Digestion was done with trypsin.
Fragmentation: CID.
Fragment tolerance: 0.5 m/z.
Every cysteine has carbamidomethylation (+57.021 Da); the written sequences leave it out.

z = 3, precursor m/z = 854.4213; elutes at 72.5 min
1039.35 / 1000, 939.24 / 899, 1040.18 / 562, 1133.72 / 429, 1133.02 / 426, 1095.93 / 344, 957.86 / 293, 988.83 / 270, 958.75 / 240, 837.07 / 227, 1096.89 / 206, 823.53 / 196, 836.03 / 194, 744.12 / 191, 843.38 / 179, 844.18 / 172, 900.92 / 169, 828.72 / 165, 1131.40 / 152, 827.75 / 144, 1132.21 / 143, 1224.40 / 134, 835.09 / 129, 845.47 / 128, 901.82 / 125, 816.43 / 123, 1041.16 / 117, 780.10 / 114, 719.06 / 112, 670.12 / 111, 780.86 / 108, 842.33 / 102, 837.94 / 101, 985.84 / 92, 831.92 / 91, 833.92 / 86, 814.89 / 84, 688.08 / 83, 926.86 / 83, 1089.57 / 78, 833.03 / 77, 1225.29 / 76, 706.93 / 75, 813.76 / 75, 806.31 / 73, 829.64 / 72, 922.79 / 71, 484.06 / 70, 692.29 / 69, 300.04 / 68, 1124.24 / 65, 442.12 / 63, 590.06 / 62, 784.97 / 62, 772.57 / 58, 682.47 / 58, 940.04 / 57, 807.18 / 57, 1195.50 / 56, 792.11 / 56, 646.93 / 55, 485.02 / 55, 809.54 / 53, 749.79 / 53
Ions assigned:
ion	m/z
y(16) 2+	1039.35
y(17) 2+	1095.93
y(15) 2+	957.86
y(14) 2+	900.92
y(20) 2+	1224.40
y(11) 2+	706.93
b(3)	300.04
b(13) 2+	772.57
Proposed peptides: {"LGEALYNIQFEQHWLEAQTDR": 0.99}
Modifications: none | Error: +2.9 ppm | Bonds covered: 8 of 20 | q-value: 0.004 | Observed mass: 2560.242 Da | Order not shown by the fragments: G2-E3, I8-F10, E11-H13, W14-R21